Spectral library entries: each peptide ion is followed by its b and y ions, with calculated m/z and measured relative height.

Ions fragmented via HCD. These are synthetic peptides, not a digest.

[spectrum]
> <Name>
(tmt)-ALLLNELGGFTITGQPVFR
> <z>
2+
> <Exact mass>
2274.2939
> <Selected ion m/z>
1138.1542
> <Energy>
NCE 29
mass  height  assignment
175.119  18  y1
301.207  46  b1
322.187  9  y2
414.291  74  b2
518.309  48  y4
527.375  100  b3
640.460  75  b4
646.367  5  y5
703.389  19  y6
754.502  39  b5
804.436  30  y7
883.545  73  b6
917.520  13  y8
996.629  63  b7
1018.568  23  y9
1053.651  25  b8
1110.672  16  b9
1165.636  11  y10
1222.658  26  y11
1257.740  22  b10
1279.679  90  y12
1358.788  15  b11
1392.763  57  y13
1471.872  11  b12
1521.806  29  y14
1572.920  10  b13
1635.849  65  y15
1748.933  47  y16
1758.000  22  b15
1862.017  24  y17
1954.121  3  b17
1975.101  12  y18

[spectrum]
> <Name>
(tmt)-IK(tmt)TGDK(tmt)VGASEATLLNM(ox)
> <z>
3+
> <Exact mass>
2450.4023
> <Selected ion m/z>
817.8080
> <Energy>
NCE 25
mass  height  assignment
166.053  38  y1
280.096  100  y2
343.254  2  b1
393.180  32  y3
487.308  15  b5++
506.264  7  y4
607.312  3  y5
665.937  2  b6++
715.471  9  b7++
743.982  3  b8++
779.500  6  b9++
823.016  5  b10++
887.538  10  b11++
923.056  18  b12++
973.580  39  b13++
1030.122  70  b14++
1086.664  78  b15++
1143.685  19  b16++

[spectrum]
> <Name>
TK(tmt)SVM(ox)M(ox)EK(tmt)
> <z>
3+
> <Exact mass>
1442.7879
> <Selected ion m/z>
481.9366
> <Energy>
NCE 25
mass  height  assignment
273.676  2  b3++
323.210  2  b4++
326.681  14  y3++
376.276  31  y1
396.728  11  b5++
400.198  100  y4++
449.732  10  y5++
459.313  27  b2
470.246  5  b6++
493.248  9  y6++
505.318  29  y2
534.767  2  b7++
546.345  33  b3
645.413  56  b4
652.354  36  y3
792.449  7  b5
799.389  24  y4

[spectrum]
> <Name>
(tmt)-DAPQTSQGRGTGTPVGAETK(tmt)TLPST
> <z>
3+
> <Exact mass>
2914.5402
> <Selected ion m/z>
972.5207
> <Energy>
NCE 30
mass  height  assignment
207.098  7  y2
304.150  59  y3
345.197  100  b1
416.234  72  b2
417.234  17  y4
585.807  34  b9++
614.318  7  b10++
641.346  14  b4
664.841  3  b11++
693.352  7  b12++
715.409  3  y12++
742.393  10  b5
743.876  34  b13++
829.425  7  b6
841.937  24  b15++
870.447  10  b16++
875.540  7  y6
905.966  14  b17++
951.528  10  y17++
970.487  31  b18++
976.588  17  y7
980.039  7  y18++
1014.505  3  b8
1021.011  7  b19++
1087.584  7  y20++
1105.630  3  y8
1138.108  7  y21++
1176.667  3  y9
1199.640  3  b20++
1233.689  14  y10
1250.164  10  b21++
1250.664  45  y23++
1286.182  34  y24++
1306.706  14  b22++
1429.810  10  y12

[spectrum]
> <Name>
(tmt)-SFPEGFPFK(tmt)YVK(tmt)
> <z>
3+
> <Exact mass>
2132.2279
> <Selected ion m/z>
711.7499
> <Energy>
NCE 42
mass  height  assignment
317.202  100  b1
376.276  60  y1
464.271  74  b2
475.344  31  y2
498.336  9  y4++
571.871  7  y5++
620.397  66  y6++
638.407  43  y3
690.366  24  b4
693.931  5  y7++
722.442  16  y8++
747.387  39  b5
786.963  7  y9++
829.953  10  b10++
835.490  44  y10++
894.456  32  b6
909.024  8  y11++
995.665  8  y4
1138.577  6  b8
1142.734  7  y5
1239.786  17  y6

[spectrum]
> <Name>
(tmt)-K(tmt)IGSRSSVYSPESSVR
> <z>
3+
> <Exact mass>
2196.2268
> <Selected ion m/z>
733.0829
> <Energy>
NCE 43
mass  height  assignment
175.119  100  y1
274.187  9  y2
294.218  7  b1++
361.219  6  y3
379.270  7  b3++
448.251  37  y4
500.837  10  b5++
587.428  19  b1
637.403  9  b8++
674.347  25  y6
718.935  12  b9++
761.379  17  y7
762.451  22  b10++
875.499  27  b12++
919.015  7  b13++
924.442  20  y8
962.531  8  b14++
1012.065  29  b15++
1110.543  9  y10
1197.575  13  y11

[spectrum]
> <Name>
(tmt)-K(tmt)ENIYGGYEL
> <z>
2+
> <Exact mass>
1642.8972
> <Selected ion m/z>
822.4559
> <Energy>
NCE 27
mass  height  assignment
261.145  2  y2
424.208  1  y3
538.251  2  y5
553.834  22  b5++
582.345  13  b6++
587.428  3  b1
610.856  20  b7++
692.387  46  b8++
701.314  4  y6
716.471  2  b2
756.909  100  b9++
830.514  4  b3
943.598  8  b4
1106.661  6  b5
1163.682  3  b6
1220.704  3  b7
1383.767  2  b8

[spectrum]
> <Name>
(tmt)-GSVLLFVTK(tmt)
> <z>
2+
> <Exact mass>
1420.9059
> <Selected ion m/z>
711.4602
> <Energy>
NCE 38
mass  height  assignment
287.192  22  b1
374.224  58  b2
376.276  65  y1
473.292  88  b3
477.323  82  y2
568.368  2  y8++
576.392  49  y3
586.376  100  b4
699.460  84  b5
723.460  63  y4
836.544  32  y5
846.529  51  b6
945.597  25  b7
949.628  22  y6
1046.645  8  b8
1048.697  5  y7
1135.729  4  y8

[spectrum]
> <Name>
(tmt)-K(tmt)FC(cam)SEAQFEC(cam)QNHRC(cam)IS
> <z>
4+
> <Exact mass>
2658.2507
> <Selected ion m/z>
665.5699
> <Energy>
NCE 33
mass  height  assignment
106.050  3  y1
110.071  11  imm H
219.134  2  y2
294.218  8  b1++
336.666  6  y5++
367.752  3  b2++
393.687  3  y6++
447.767  5  b3++
491.283  6  b4++
535.266  17  y4
537.732  8  y8++
555.805  30  b5++
587.428  3  b1
591.323  41  b6++
655.352  100  b7++
672.325  16  y5
709.005  3  b13+++
728.887  32  b8++
761.038  8  b14+++
786.368  18  y6
793.408  37  b9++
814.382  3  b15+++
873.423  8  b10++
914.426  8  y7
994.474  4  b12++
1074.457  8  y8
1203.499  4  y9

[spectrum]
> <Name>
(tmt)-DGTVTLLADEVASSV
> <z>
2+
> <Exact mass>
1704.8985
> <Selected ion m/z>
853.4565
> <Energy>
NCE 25
mass  height  assignment
205.118  17  y2
292.150  20  y3
363.187  17  y4
462.256  10  y5
602.335  34  b4
703.382  24  b5
777.362  5  y8
816.466  85  b6
929.551  100  b7
1000.588  73  b8
1115.615  27  b9
1244.657  59  b10
1343.726  41  b11
1414.763  24  b12

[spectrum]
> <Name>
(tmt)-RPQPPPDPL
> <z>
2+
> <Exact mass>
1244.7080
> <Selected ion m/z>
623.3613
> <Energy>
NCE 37
mass  height  assignment
229.155  29  y2
354.721  13  b4++
386.271  7  b1
403.248  25  b5++
451.774  5  b6++
483.324  2  b2
509.288  100  b7++
538.287  7  y5
557.814  2  b8++
611.383  9  b3
635.340  4  y6
708.435  2  b4
860.451  2  y8
1017.568  11  b7

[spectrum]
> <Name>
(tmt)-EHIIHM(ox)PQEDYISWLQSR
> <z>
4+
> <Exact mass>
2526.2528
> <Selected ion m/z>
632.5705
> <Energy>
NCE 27
mass  height  assignment
175.119  6  y1
252.150  4  y4++
262.151  9  y2
345.190  8  y5++
359.213  2  b1
388.706  7  y6++
390.210  42  y3
411.220  4  b8+++
430.253  4  b5++
445.248  2  y7++
454.234  3  b9+++
492.577  39  b10+++
496.272  2  b2
503.294  63  y4
503.771  8  b6++
546.931  6  b11+++
552.297  2  b7++
584.626  1  b12+++
613.636  11  b13+++
616.326  11  b8++
680.848  11  b9++
689.373  38  y5
722.440  5  b4
738.361  93  b10++
776.405  100  y6
819.893  98  b11++
859.499  4  b5
876.435  19  b12++
889.489  9  y7
919.951  10  b13++
1006.534  7  b6
1052.552  1  y8